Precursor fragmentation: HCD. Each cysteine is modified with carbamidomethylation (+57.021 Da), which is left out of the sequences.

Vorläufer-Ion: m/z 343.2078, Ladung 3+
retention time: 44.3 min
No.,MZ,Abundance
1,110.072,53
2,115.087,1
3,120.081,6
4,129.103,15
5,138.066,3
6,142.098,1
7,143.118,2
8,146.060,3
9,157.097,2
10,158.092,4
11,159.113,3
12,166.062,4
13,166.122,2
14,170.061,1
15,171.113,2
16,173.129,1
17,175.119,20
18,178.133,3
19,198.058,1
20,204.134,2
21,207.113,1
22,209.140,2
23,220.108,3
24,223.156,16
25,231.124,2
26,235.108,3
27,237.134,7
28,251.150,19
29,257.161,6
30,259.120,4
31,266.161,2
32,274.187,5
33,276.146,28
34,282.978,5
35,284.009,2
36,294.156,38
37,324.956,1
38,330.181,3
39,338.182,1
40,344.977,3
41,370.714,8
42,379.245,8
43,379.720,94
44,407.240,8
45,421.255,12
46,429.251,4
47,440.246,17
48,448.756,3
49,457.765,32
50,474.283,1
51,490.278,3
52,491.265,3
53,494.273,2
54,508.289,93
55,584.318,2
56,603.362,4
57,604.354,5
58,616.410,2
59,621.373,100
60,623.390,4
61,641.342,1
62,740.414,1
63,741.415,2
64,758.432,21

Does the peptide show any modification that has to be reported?
No reportable modification.

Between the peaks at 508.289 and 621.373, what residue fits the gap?
A gap of 113.084 fits leucine or isoleucine (L/I), residue mass 113.084.

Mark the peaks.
{"y1 +R": 175.119, "y2 +V": 274.187, "y3 +F": 421.255, "y4 +S": 508.289, "y5 +L": 621.373, "y6 +H": 758.432, "y6++": 379.720, "y7++ +V": 429.251, "y8++ +G": 457.765, "b2 +LG": 171.113, "b4 +VH": 407.240, "y1-NH3": 158.092, "y2-NH3": 257.161, "y4-H2O": 490.278, "y4-NH3": 491.265, "y5-H2O": 603.362, "y6-H2O++": 370.714, "y8-H2O++": 448.756, "a2": 143.118, "a4": 379.245, "internal GV-CO": 129.103, "internal GV": 157.097, "internal SF-CO": 207.113, "internal VH-CO": 209.140, "internal HL-CO": 223.156, "internal SF": 235.108, "internal VH": 237.134, "internal HL": 251.150, "internal GVH": 294.156, "internal HLS": 338.182, "H immonium": 110.072, "F immonium": 120.081}

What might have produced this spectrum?
LGVHLSFVR (99%)

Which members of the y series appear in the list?
y1, y2, y3, y4, y5, y6, y7 and y8.

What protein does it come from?
ADP-ribosylation factor GTPase-activating protein 1 (ARFGAP1, Q8N6T3), residues 52 to 60.

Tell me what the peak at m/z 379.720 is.
Peak at m/z 379.720, assigned y6++: the last 6 residues (HLSFVR), charge 2+.

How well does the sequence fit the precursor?
Using the theoretical m/z of 343.2064, one obtains an error of +4.0 ppm.